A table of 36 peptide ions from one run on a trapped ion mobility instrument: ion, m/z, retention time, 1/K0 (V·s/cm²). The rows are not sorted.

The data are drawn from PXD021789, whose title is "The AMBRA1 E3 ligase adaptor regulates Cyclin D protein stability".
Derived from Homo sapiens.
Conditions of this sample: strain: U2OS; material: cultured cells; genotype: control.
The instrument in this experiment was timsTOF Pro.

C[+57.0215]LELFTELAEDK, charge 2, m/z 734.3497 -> 1/K0 1.034, RT 27.2 min
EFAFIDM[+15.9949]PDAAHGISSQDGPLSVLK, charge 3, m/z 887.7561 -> 1/K0 0.983, RT 29.2 min
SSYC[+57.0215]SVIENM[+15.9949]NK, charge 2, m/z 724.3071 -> 1/K0 0.988, RT 11.3 min
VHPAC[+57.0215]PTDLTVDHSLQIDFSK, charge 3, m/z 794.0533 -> 1/K0 0.958, RT 21.7 min
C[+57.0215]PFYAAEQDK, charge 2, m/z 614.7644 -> 1/K0 0.924, RT 10.6 min
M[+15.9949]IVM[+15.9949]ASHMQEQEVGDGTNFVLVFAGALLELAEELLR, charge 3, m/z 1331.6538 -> 1/K0 1.213, RT 47.3 min
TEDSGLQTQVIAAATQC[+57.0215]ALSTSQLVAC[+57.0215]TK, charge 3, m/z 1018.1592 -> 1/K0 1.203, RT 33.9 min
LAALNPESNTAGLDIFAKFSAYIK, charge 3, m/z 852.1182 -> 1/K0 1.122, RT 36.0 min
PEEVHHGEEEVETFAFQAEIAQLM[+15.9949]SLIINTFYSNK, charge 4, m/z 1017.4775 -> 1/K0 1.014, RT 46.8 min
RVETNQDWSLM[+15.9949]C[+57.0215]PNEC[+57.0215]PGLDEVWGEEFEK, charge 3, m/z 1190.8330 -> 1/K0 1.098, RT 27.4 min
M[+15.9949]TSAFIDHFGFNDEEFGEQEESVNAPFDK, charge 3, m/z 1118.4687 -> 1/K0 1.083, RT 28.0 min
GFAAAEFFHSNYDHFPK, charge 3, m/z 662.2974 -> 1/K0 0.931, RT 23.4 min
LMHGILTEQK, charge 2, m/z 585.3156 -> 1/K0 0.929, RT 11.6 min
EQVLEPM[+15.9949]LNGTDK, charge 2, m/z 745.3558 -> 1/K0 1.015, RT 14.3 min
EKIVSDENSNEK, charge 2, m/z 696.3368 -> 1/K0 0.997, RT 8.1 min
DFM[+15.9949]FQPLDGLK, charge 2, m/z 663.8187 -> 1/K0 0.960, RT 25.9 min
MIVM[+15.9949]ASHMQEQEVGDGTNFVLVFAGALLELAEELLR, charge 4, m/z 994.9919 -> 1/K0 1.033, RT 47.3 min
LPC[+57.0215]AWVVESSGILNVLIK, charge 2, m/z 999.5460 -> 1/K0 1.187, RT 39.4 min
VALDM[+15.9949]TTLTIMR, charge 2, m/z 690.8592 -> 1/K0 0.991, RT 22.3 min
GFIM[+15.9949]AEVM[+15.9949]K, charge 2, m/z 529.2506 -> 1/K0 0.860, RT 13.1 min
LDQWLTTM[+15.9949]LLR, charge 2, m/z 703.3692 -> 1/K0 1.005, RT 26.8 min
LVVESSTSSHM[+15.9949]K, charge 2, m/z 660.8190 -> 1/K0 0.990, RT 3.1 min
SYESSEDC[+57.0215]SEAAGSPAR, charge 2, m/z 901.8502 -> 1/K0 1.079, RT 6.6 min
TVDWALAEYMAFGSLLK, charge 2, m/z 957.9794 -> 1/K0 1.173, RT 40.5 min
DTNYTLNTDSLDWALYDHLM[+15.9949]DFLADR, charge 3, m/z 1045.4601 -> 1/K0 1.071, RT 40.2 min
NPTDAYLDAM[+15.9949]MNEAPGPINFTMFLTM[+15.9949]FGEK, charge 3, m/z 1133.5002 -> 1/K0 1.140, RT 41.7 min
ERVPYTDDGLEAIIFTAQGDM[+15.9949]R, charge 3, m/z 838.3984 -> 1/K0 1.017, RT 28.4 min
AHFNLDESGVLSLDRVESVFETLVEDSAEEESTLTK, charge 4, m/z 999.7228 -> 1/K0 1.029, RT 44.2 min
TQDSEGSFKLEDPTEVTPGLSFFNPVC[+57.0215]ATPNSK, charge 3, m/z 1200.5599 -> 1/K0 1.105, RT 30.2 min
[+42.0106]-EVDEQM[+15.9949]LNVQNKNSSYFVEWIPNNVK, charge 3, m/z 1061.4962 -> 1/K0 1.065, RT 30.1 min
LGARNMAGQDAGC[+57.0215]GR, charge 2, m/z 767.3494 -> 1/K0 1.027, RT 4.9 min
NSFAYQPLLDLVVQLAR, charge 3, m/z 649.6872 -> 1/K0 0.937, RT 44.3 min
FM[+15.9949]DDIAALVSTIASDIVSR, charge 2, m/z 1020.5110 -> 1/K0 1.203, RT 45.9 min
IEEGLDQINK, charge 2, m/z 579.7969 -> 1/K0 0.895, RT 11.9 min
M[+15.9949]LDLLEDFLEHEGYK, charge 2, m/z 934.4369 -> 1/K0 1.161, RT 33.2 min
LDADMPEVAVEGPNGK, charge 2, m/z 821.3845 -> 1/K0 1.045, RT 18.6 min